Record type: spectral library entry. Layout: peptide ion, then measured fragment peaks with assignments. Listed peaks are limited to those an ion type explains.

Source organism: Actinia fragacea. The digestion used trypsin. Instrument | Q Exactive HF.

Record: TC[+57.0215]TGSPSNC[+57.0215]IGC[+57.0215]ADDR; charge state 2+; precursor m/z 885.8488
133.04: 10 "imm C(cam)"
175.12: 14 "y1"
234.09: 11 "a2"
246.11: 6 "internal TGS"
262.08: 41 "b2"
272.12: 8 "internal SPS"
290.15: 21 "y2"
329.14: 5 "internal GSPS"
331.14: 20 "internal C[+57.0215]IG"
363.13: 9 "b3"
405.17: 7 "y3"
489.17: 11 "b5-H2O"
632.75: 30 "y11 2+"
636.24: 6 "y5"
693.26: 51 "y6"
806.35: 13 "y7"
966.37: 15 "y8"
1080.41: 11 "y9"
1167.45: 8 "y10"
1247.47: 7 "y11-NH3"
1264.50: 100 "y11"
1351.54: 10 "y12"
1391.53: 5 "y13-NH3"
1408.56: 22 "y13"
1509.61: 23 "y14"
How sure: 99%

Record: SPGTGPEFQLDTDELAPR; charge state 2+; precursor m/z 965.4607
120.08: 13 "imm F"
155.08: 18 "internal PG"
157.10: 45 "a2"
157.13: 19 "internal LA-CO"
175.12: 13 "y1"
185.09: 22 "b2"
185.13: 20 "internal LA"
201.12: 32 "internal LD-CO"
227.10: 20 "internal PE"
229.12: 14 "internal LD"
242.11: 16 "b3"
256.13: 14 "internal PGT"
272.17: 54 "y2"
284.12: 17 "internal GPE"
325.15: 17 "b4-H2O"
343.16: 26 "b4"
343.21: 33 "y3"
382.17: 24 "b5-H2O"
400.18: 24 "b5"
456.29: 22 "y4"
585.33: 45 "y5"
626.27: 17 "b7"
700.36: 16 "y6"
765.87: 35 "y13 2+"
794.38: 18 "y14 2+"
801.41: 53 "y7"
873.41: 14 "y16 2+"
916.43: 76 "y8"
921.94: 69 "y17 2+"
956.45: 38 "parent-H2O 2+"
1029.52: 100 "y9"
1157.57: 77 "y10"
1304.65: 80 "y11"
1433.68: 13 "y12"
1530.74: 79 "y13"
1587.76: 63 "y14"
1745.83: 32 "y16"
How sure: 99%